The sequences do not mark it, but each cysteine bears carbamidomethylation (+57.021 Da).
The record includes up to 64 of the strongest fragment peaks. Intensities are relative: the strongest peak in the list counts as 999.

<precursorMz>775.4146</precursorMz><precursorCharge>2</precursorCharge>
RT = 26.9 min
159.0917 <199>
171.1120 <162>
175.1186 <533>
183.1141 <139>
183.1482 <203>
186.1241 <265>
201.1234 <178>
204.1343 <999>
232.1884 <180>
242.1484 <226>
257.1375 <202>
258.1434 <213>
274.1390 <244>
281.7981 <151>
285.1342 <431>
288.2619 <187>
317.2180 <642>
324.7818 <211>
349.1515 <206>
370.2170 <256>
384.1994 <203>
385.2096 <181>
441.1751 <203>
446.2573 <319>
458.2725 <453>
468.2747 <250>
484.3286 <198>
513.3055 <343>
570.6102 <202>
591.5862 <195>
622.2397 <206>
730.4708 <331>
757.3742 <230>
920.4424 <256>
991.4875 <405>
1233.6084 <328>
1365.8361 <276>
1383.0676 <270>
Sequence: KAVENTNYAIELGK
Confidence in the match: 90%
Molecular formula: C68H112N18O23 | Share of listed intensity explained: 35% | Backbone bonds with an ion: 6 of 13 | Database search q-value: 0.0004 | Source protein: Fimbrin (MMYC01_207740, A0A175VW66) | Order not shown by the fragments: K1-N7, G13-K14
Annotation: b2-NH3 at 183.1141; y2-H2O at 186.1241; y2 at 204.1343; y3 at 317.2180; int(NYA) at 349.1515; y4 at 446.2573; b7 at 757.3742; b8 at 920.4424; b9 at 991.4875; b11 at 1233.6084

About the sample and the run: The biological material was derived from Madurella mycetomatis. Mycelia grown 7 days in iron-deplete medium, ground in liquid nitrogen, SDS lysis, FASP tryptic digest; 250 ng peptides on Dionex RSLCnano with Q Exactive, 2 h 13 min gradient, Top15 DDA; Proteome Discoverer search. The sample: strain: MM55; material: mycelia; treatment: iron limitation; time: 7 days; medium: iron-deplete yeast nitrogen base with glucose and glutamine, pH 6.5; extract: SDS lysate, FASP tryptic digest. Cleaved with trypsin. Spectra were recorded on Q Exactive using HCD fragmentation.